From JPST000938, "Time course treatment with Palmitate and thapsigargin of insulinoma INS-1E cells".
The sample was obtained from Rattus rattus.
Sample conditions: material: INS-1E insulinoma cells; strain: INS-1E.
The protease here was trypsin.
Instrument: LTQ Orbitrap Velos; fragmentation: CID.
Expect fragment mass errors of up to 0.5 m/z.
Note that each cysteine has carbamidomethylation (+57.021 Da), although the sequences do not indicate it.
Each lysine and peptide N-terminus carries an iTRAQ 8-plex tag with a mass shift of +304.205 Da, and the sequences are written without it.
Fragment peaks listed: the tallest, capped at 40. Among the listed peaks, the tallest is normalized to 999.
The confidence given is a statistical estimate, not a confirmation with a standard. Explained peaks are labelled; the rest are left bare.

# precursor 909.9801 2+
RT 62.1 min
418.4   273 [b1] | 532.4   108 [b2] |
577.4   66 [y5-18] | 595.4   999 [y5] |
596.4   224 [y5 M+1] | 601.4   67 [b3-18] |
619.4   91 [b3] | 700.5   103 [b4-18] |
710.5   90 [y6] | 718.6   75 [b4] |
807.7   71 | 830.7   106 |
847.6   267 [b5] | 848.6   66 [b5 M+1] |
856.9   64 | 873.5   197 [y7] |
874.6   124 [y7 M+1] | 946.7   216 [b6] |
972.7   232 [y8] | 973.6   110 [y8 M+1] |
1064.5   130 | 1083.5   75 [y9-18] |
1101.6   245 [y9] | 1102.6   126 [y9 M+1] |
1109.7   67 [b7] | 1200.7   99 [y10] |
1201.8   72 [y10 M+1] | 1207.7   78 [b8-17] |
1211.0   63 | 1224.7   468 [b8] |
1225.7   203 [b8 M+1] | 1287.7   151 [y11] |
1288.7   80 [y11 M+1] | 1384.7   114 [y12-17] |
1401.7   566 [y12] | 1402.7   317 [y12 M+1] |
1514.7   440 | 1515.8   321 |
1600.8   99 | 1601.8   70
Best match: INSVEVYDGTVYR
Estimated confidence: near certain
Chemical formula: C74[13C]7H127N20[15N]O26
Share of listed intensity explained: 81%
Bond coverage: 8 of 12
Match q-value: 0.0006
Stretches of unproven order: G9-R13